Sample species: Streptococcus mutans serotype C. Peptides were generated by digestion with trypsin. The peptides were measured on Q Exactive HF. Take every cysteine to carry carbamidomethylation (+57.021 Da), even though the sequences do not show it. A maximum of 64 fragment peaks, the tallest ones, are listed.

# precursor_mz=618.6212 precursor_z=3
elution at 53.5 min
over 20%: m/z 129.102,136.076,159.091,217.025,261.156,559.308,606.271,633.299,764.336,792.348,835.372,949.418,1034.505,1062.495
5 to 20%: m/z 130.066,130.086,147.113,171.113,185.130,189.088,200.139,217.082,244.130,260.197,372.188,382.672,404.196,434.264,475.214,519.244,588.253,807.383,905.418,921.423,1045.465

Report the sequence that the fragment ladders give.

Precursor at m/z 618.6212 and 3+, hence neutral mass 1852.842 Da.

The y ladder begins at 19.018 (water plus a proton) and is read from the C-terminus:
y1 147.113: +128.095 = K
y2 261.156: +114.043 = N
y4 519.244: +258.088 = maybe E + E
y5 606.271: +87.027 = S
y6 792.348: +186.077 = W
The gap from the last y ion to the whole peptide (MH+) is 1061.50, which corresponds to an open gap

b-ion series, N-terminus onward, starting at 1.007 (a proton):
b(n) 633.299: +632.292 = an open gap
b(n) 764.336: +131.037 = M
b(n) 835.372: +71.036 = A
b(n) 949.418: +114.046 = N
b(n) 1062.495: +113.077 = L/I

These steps get as far as [632.292]MANLWS[258.088]NK, leaving the gaps open. Mass does not tell L from I, so L stands for either.

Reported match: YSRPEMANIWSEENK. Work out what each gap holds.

632.292 = YSRPE (calculated 632.292)
258.088 = EE (calculated 258.085)
The whole peptide comes to 1852.841 Da, against 1852.842 measured.

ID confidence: very strong
Fragment ions:
* 129.102 = y1-H2O
* 130.086 = y1-NH3
* 136.076 = imm. Y
* 147.113 = y1
* 159.091 = imm. W
* 189.088 = internal SE-CO
* 217.082 = internal SE
* 244.130 = y2-NH3
* 261.156 = y2
* 372.188 = y3-H2O
* 382.672 = b6++
* 475.214 = b8++
* 519.244 = y4
* 588.253 = y5-H2O
* 606.271 = y5
* 633.299 = b5
* 764.336 = b6
* 792.348 = y6
* 807.383 = a7
* 835.372 = b7
* 921.423 = a8
* 949.418 = b8
* 1034.505 = a9
* 1045.465 = b9-NH3
* 1062.495 = b9